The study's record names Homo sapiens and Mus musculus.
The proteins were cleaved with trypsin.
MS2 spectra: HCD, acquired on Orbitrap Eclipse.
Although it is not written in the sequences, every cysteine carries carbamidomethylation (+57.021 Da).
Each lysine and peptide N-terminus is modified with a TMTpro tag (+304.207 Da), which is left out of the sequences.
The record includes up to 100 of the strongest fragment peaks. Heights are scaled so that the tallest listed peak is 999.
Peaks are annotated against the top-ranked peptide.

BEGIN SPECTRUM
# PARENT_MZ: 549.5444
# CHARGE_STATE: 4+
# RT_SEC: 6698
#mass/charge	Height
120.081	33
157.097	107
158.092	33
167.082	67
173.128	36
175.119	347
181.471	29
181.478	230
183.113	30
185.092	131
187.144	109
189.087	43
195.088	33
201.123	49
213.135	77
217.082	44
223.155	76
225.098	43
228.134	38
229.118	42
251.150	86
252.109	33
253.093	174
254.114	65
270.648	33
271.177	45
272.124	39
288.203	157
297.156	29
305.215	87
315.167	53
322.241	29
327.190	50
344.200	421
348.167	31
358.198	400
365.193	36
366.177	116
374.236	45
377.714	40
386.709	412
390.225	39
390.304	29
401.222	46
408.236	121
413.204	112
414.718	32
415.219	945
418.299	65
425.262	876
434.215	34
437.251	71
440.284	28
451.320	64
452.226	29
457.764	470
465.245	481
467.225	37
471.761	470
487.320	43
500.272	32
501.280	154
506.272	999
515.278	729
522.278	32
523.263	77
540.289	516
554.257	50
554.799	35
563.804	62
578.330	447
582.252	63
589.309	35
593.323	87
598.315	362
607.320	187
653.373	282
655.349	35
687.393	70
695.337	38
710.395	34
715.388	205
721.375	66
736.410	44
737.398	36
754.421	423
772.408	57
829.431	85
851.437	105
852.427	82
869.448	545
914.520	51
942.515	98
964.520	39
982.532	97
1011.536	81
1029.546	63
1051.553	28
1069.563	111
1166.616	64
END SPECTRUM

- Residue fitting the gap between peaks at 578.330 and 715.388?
  The spacing of 137.058 matches histidine (H), whose residue mass is 137.059.

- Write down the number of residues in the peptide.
  It has 17 residues.

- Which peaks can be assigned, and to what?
  internal SP-CO 157.097; y1-NH3 158.092; internal SP-H2O 167.082; internal LS-CO 173.128; y1 175.119; internal LS-H2O 183.113; internal SP 185.092; internal DT-CO 189.087; internal HG 195.088; internal LS 201.123; y3++ 213.135; internal DT 217.082; internal LH-CO 223.155; internal DH-CO 225.098; internal GGL 228.134; internal ID 229.118; internal LH 251.150; internal HGG 252.109; internal DH 253.093; internal SPS-H2O 254.114; y4++ 270.648; y2-NH3 271.177; internal SPS 272.124; y2 288.203; whole tag 305.215; internal GGLS 315.167; y5++ 327.190; b3++ 358.198; internal LHGG 365.193; internal LDH 366.177; y6++ 377.714; b4++ 386.709; y3-NH3 408.236; internal PSID 413.204; b5++ 415.219; y3 425.262; a1 437.251; b1 465.245; internal TLDH 467.225; b6++ 471.761; b7-H2O++ 506.272; b7++ 515.278; y4-H2O 522.278; y4-NH3 523.263; y4 540.289; b8-H2O++ 554.799; b8++ 563.804; b2 578.330; b9-H2O++ 598.315; b9++ 607.320; y5 653.373; a3 687.393; b3 715.388; b11++ 721.375; y6-H2O 736.410; y6-NH3 737.398; y6 754.421; b4 772.408; b5 829.431; y7-H2O 851.437; y7-NH3 852.427; y7 869.448; a6 914.520; b6 942.515; y8-H2O 964.520; y8 982.532; b7-H2O 1011.536; b7 1029.546; y9-H2O 1051.553; y9 1069.563; y10 1166.616

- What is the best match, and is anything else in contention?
  CLHGGLSPSIDTLDHIR (99%)

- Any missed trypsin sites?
  None.

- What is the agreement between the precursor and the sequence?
  Theory gives m/z 549.5445; the error is then -0.2 ppm.

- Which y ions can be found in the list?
  y1, y2, y3, y4, y5, y6, y7, y8, y9 and y10.